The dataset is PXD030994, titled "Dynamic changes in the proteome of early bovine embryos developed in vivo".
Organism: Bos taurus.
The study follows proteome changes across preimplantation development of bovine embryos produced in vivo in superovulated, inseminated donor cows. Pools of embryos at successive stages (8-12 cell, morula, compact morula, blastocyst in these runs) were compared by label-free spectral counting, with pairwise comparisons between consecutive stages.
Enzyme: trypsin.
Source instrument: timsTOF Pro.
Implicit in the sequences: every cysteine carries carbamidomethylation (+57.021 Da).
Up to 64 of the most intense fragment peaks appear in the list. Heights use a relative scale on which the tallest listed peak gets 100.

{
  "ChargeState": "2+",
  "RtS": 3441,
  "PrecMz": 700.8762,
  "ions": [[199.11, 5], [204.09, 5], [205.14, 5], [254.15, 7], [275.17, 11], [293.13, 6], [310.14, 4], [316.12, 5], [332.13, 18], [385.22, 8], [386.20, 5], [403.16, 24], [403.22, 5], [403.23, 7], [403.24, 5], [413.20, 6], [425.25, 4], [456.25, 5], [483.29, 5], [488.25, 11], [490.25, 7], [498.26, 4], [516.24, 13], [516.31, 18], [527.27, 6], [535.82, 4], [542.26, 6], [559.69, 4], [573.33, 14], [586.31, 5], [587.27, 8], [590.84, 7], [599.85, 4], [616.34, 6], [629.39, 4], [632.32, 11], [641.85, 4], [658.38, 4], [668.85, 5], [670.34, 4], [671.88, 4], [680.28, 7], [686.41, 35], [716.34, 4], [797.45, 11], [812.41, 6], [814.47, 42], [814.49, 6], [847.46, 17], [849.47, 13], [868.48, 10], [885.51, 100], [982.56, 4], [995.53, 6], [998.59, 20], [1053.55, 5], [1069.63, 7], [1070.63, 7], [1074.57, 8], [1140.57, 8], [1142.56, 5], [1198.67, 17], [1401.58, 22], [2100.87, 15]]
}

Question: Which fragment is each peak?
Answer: 275.17 (y3+); 332.13 (b3+); 385.22 (y4-H2O+); 386.20 (y4-NH3+); 403.16 (b4+); 403.23 (y4+); 488.25 (a5+); 516.24 (b5+); 516.31 (y5+); 587.27 (b6+); 590.84 (y12-H2O++); 599.85 (y12++); 629.39 (y6+); 686.41 (y7+); 797.45 (y8-NH3+); 814.47 (y8+); 868.48 (y9-NH3+); 885.51 (y9+); 998.59 (y10+); 1069.63 (y11+); 1070.63 (y11+ M+1); 1198.67 (y12+)

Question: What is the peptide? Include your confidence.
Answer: MAEAIAQGLIQAGK
Probability correct: 99%
Not ruled out: none in contention

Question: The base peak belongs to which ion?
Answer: The peak at m/z 885.51 comes from y9+, that is, the last 9 residues (AQGLIQAGK), charge 1+.

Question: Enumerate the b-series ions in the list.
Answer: b3, b4, b5 and b6.

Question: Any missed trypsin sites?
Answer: There are none.